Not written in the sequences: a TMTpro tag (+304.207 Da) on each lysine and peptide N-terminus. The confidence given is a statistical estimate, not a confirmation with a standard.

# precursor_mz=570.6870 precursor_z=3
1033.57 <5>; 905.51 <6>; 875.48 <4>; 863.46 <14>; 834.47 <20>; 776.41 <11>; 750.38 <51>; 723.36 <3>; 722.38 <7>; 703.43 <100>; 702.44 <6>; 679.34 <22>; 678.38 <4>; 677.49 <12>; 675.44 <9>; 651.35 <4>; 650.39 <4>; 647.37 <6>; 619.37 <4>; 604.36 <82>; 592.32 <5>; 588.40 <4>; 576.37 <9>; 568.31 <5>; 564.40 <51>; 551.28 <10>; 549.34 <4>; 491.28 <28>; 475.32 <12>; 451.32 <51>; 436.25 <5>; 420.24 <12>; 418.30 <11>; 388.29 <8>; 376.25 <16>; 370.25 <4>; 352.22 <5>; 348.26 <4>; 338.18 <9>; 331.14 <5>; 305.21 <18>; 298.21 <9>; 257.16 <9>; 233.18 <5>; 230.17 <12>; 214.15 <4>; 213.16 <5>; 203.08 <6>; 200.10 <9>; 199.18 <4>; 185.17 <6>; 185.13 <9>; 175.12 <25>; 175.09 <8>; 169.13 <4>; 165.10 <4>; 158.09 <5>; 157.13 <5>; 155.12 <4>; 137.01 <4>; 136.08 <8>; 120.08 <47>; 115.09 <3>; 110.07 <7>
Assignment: DALVMAQILK
Conf.: confident, 99%
Mods: only the fixed ones | Molecular formula: C65[13C]14H138N14[15N]4O20S | Precursor mass error: -0.9 ppm | Intensity explained: 54% | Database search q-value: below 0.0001 | Taxon: Homo sapiens | Measured neutral mass: 1709.039 Da | Residues the ladder does not order: none
Peaks accounted for:
703.43: b4
604.36: b3
451.32: y1
564.40: y2
491.28: b2
834.47: b5
305.21: tag ion
420.24: b1
677.49: y3
576.37: a3
185.13: int AL
675.44: a4
200.10: int AQ
175.09: int MA-CO
905.51: b6
203.08: int MA
185.17: int LV-CO
1033.57: b7
213.16: int LV
331.14: int MAQ
157.13: int AL-CO

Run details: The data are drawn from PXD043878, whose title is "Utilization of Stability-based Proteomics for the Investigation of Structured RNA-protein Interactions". organism=Homo sapiens. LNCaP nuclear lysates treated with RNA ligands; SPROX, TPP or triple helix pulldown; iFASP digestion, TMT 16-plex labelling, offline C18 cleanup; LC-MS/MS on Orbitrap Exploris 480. Conditions of this sample: strain: LNCaP; material: nuclear lysate. Proteolysis: trypsin. Acquisition: HCD on Orbitrap Exploris 480.